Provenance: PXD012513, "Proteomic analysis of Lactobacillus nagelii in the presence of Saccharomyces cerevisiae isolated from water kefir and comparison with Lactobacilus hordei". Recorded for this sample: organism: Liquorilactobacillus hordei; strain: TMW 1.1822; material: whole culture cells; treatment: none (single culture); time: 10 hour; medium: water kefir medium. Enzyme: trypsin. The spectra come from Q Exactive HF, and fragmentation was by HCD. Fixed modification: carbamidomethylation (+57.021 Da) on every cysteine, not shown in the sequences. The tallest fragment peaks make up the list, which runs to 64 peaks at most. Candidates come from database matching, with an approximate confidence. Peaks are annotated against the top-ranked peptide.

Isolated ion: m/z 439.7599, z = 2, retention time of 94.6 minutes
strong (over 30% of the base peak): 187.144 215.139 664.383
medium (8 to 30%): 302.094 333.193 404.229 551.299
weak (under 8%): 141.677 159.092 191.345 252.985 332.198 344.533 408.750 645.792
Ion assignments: 159.092 = Imm-W; 187.144 = a2; 215.139 = b2; 332.198 = internal LFA; 333.193 = y2; 404.229 = y3; 551.299 = y4; 664.383 = y5
Top candidate: TLLFAWK
Assignment confidence: near certain
Close rivals: none in contention
Calculated mass: 877.5062 Da
Explained intensity: 83%
Bonds covered: 4 of 6
Protein: Bifunctional purine biosynthesis protein PurH (purH, A0A3Q8CX91)
Position in protein: 401-407
Protein's organism: Liquorilactobacillus hordei
Residues whose order the peaks leave open: T1-L2, W6-K7